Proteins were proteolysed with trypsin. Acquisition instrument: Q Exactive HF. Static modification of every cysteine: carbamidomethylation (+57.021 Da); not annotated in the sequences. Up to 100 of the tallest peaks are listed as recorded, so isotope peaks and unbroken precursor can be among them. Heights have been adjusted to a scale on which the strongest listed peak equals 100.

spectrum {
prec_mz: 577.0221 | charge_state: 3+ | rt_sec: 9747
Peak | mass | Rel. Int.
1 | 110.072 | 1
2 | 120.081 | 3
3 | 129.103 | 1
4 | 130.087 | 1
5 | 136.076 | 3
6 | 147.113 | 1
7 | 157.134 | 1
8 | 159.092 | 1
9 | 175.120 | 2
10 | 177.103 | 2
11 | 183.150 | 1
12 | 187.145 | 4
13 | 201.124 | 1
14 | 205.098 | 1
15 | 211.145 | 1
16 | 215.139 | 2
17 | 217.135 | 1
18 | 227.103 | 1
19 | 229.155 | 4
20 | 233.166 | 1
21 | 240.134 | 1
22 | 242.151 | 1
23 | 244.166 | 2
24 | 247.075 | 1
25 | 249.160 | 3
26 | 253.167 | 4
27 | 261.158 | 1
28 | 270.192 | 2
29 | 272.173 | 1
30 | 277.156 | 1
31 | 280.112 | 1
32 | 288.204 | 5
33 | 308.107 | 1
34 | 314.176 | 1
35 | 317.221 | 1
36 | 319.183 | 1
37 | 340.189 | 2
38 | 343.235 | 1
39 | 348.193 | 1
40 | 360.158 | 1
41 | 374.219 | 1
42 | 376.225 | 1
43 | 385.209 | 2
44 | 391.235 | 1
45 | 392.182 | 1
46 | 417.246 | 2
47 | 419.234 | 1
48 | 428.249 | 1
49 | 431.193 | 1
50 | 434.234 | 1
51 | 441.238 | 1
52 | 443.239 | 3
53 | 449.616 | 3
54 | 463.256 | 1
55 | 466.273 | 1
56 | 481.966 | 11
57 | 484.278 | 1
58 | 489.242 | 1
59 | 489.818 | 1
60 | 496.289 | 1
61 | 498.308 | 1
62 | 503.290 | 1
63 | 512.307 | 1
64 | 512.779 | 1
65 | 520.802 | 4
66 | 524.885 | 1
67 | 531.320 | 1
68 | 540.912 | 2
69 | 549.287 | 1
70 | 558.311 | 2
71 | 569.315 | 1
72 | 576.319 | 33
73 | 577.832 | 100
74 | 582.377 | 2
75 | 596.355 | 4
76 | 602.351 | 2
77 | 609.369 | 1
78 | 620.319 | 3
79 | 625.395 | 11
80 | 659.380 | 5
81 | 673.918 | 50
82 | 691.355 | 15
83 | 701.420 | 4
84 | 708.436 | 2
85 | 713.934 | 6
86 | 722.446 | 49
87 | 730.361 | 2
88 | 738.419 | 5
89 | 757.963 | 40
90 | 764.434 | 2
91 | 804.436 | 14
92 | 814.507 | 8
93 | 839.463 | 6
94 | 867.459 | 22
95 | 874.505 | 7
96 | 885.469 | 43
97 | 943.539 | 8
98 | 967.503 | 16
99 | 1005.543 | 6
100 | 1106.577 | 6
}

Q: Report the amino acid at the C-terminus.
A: It is arginine (R).

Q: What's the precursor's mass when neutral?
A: Applying (m/z − 1.00728) × 3 yields 1728.044 Da.

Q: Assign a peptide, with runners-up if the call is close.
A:
#1 TLAPPSALLLRPQVPR: 99%

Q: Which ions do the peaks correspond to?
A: y1 at 175.120; a2 at 187.145; b2 at 215.139; int(LR) at 270.192; y2 at 272.173; y13³⁺ at 481.966; y8²⁺ at 489.818; y5 at 596.355; y11²⁺ at 625.395; y12²⁺ at 673.918; y13-NH3²⁺ at 713.934; y13²⁺ at 722.446; y14²⁺ at 757.963; y15²⁺ at 814.507